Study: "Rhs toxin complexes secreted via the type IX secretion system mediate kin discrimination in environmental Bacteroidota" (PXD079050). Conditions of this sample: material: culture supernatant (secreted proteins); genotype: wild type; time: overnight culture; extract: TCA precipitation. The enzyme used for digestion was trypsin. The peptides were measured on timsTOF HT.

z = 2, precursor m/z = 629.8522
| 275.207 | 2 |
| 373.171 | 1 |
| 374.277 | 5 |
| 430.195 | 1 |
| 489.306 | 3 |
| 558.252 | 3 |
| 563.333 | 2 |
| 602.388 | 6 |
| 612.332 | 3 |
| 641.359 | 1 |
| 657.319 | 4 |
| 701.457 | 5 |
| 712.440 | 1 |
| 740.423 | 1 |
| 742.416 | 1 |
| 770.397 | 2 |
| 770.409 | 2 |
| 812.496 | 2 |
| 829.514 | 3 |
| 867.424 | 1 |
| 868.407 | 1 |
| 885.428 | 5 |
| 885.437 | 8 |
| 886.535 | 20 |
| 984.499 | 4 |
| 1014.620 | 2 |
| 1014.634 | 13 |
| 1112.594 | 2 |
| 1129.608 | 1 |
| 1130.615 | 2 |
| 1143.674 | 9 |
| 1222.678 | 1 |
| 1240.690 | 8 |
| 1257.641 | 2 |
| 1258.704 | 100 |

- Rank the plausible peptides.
  - DEKGQVLDVKK 99%

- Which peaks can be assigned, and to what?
  y2 (275.207); y3 (374.277); y4 (489.306); y5 (602.388); y6 (701.457); y7 (829.514); y8 (886.535); y9 (1014.634); y10 (1143.674); b3 (373.171); b4 (430.195); b5 (558.252); b6 (657.319); b7 (770.409); b8 (885.428); b9 (984.499); b10 (1112.594); y7-NH3 (812.496); y10-H2O^2 (563.333); b8-H2O (867.424); b8-NH3 (868.407); p (1258.704)

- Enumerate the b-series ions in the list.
  b3, b4, b5, b6, b7, b8, b9 and b10.